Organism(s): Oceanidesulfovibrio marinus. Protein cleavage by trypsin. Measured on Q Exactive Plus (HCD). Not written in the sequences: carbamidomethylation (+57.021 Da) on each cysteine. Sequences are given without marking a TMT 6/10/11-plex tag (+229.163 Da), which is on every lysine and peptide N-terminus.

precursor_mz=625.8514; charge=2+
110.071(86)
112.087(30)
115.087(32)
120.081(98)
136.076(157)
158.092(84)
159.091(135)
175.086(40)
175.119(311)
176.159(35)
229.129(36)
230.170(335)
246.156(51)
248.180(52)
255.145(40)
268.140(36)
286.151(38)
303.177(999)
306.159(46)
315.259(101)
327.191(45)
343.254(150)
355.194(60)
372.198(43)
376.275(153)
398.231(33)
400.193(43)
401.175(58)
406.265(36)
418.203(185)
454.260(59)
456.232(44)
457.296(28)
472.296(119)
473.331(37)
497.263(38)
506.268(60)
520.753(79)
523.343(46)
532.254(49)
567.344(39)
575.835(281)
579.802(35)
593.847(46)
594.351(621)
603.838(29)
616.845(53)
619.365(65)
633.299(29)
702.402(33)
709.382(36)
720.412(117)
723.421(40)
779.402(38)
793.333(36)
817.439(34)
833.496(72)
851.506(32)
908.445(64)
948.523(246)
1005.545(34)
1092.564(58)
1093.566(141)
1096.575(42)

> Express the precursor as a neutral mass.
Neutral mass: 1249.688 Da; formula: (m/z − 1.00728) × 2.

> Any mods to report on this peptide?
Reportable modification: yes; deamidation on N6.

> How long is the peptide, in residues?
Residue count: 9.

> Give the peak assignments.
112.087 = imm R-NH3; 120.081 = imm F; 158.092 = y1-NH3; 175.119 = y1; 229.129 = y2-NH3; 230.170 = cleaved tag; 246.156 = y2; 286.151 = y3-NH3; 303.177 = y3; 315.259 = a1; 343.254 = b1; 400.193 = y4-H2O; 401.175 = y4-NH3; 418.203 = y4; 472.296 = b2; 616.845 = parent-H2O++; 619.365 = b3; 702.402 = b4-H2O; 720.412 = b4; 779.402 = y7; 833.496 = b5; 908.445 = y8; 948.523 = b6; 1005.545 = b7

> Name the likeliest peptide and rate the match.
IEFTLN[+0.9840]GAR
Estimated confidence: 0.99
Runners-up: none found

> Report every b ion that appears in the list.
b1, b2, b3, b4, b5, b6 and b7.

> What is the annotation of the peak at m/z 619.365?
The peak at m/z 619.365 is the ion b3, which here means the first 3 residues (IEF), charge 1+.

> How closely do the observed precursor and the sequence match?
Calc. m/z 625.8507, error +1.0 ppm.